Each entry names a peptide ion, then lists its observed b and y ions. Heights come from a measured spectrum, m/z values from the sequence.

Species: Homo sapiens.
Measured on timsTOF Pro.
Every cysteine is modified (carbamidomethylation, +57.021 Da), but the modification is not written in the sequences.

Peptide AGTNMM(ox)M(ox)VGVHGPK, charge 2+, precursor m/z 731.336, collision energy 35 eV
438.2459 [3459] [y4]
475.1970 [8720] [b5]
537.3143 [2106] [y5]
594.3358 [4360] [y6]
693.4042 [4587] [y7]
769.2678 [3908] [b7]
840.4396 [3383] [y8]
868.3362 [9999] [b8]
987.4750 [6542] [y9]

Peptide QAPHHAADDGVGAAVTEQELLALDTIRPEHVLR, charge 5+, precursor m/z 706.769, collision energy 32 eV
472.2045 [3874] [b9 2+]
510.3091 [4257] [y8 2+]
524.3303 [2009] [y4]
550.2494 [6987] [b11 2+]
560.8329 [3828] [y9 2+]
578.7601 [6030] [b12 2+]
614.2787 [5263] [b13 2+]
618.3464 [4545] [y10 2+]
642.3107 [2822] [b6]
649.7972 [4401] [b14 2+]
674.8884 [4018] [y11 2+]
699.3315 [5742] [b15 2+]
710.4070 [9999] [y12 2+]
749.8553 [6074] [b16 2+]
750.4257 [3349] [y6]
766.9490 [4592] [y13 2+]
823.4910 [4257] [y14 2+]
888.0123 [5883] [y15 2+]
943.4017 [2296] [b9]
952.0416 [4785] [y16 2+]
1016.5629 [2917] [y17 2+]
1056.0112 [2106] [b21 2+]
1099.4916 [3493] [b11]
1156.5131 [4592] [b12]

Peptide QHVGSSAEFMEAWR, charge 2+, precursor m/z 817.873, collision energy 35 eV
266.1248 [8090] [b2]
422.2146 [4545] [b4]
692.3185 [7455] [y5]
839.3868 [3274] [y6]
968.4294 [9999] [y7]
1039.4666 [6908] [y8]
1270.5521 [4909] [y11]

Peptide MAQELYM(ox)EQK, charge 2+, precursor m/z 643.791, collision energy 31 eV
275.1714 [3491] [y2]
331.1435 [5185] [b3]
404.2140 [4179] [y3]
460.1860 [7934] [b4]
551.2494 [3332] [y4]
573.2701 [4919] [b5]
714.3127 [9999] [y5]
736.3334 [952] [b6]
827.3968 [7568] [y6]
883.3688 [2221] [b7]
956.4393 [4919] [y7]
1084.4979 [476] [y8]
1155.5350 [3757] [y9]

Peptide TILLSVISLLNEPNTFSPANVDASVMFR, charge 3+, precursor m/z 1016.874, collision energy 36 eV
441.3072 [7089] [b4]
453.2278 [2910] [y3]
552.2963 [8451] [y4]
603.8004 [9999] [y11 2+]
627.4076 [7817] [b6]
639.3283 [7543] [y5]
647.3165 [5634] [y12 2+]
710.3654 [7543] [y6]
740.4916 [5000] [b7]
825.3923 [5727] [y7]
828.3959 [4455] [y15 2+]
876.9223 [5273] [y16 2+]
924.4608 [3728] [y8]
940.6077 [5180] [b9]
998.4651 [9272] [y18 2+]
1038.5037 [3274] [y9]
1053.6918 [3091] [b10]
1055.0071 [8183] [y19 2+]
1155.0652 [2363] [y21 2+]
1206.5936 [1999] [y11]
1293.6256 [5180] [y12]
1440.6940 [818] [y13]

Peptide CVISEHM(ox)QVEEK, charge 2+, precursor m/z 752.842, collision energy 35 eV
373.1904 [9999] [b3]
405.1980 [8197] [y3]
873.3593 [5317] [b7]
1132.4939 [7568] [y9]
1358.5715 [4956] [b11]

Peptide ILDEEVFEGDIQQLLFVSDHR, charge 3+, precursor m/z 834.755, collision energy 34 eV
227.1754 [2832] [b2]
312.1779 [5122] [y2]
342.2024 [4758] [b3]
427.2048 [5781] [y3]
437.2325 [4638] [y7 2+]
471.2449 [2890] [b4]
514.2368 [7348] [y4]
600.2875 [4880] [b5]
613.3052 [2409] [y5]
621.8331 [1205] [y10 2+]
678.3751 [5781] [y11 2+]
699.3560 [4397] [b6]
735.8886 [3796] [y12 2+]
760.3737 [3012] [y6]
764.3994 [5903] [y13 2+]
828.9207 [5844] [y14 2+]
846.4244 [3493] [b7]
873.4577 [6205] [y7]
902.4548 [5663] [y15 2+]
951.9891 [5361] [y16 2+]
986.5418 [2590] [y8]
1016.5104 [3554] [y17 2+]
1032.4884 [2651] [b9]
1114.6003 [1445] [y9]
1138.5452 [9999] [y19 2+]
1195.0872 [4519] [y20 2+]
1242.6589 [1326] [y10]
1355.7430 [3432] [y11]

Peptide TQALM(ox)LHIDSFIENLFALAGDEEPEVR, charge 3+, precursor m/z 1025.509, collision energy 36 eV
500.2827 [4170] [y4]
629.3253 [4118] [y5]
637.3159 [4812] [b11 2+]
758.3679 [3154] [y6]
780.3887 [6415] [y14 2+]
815.4007 [5292] [b14 2+]
871.9427 [7431] [b15 2+]
873.3948 [4758] [y7]
930.4163 [3850] [y8]
945.4769 [1390] [b16 2+]
980.9955 [7914] [b17 2+]
1001.4534 [2673] [y9]
1037.5375 [4118] [b18 2+]
1073.0560 [9999] [b19 2+]
1114.5375 [3261] [y10]
1185.5746 [1925] [y11]
1386.7086 [2138] [b12]
1450.7047 [4545] [b26 2+]

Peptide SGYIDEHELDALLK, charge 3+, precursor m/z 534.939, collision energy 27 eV
308.1241 [5654] [b3]
444.3181 [724] [y4]
469.7689 [6450] [y8 2+]
534.2902 [9418] [y9 2+]
559.3450 [2319] [y5]
591.8037 [9203] [y10 2+]
648.3457 [9999] [y11 2+]
672.4291 [9711] [y6]
729.8774 [7826] [y12 2+]
758.3881 [8188] [y13 2+]
801.4716 [5000] [y7]
938.5306 [4130] [y8]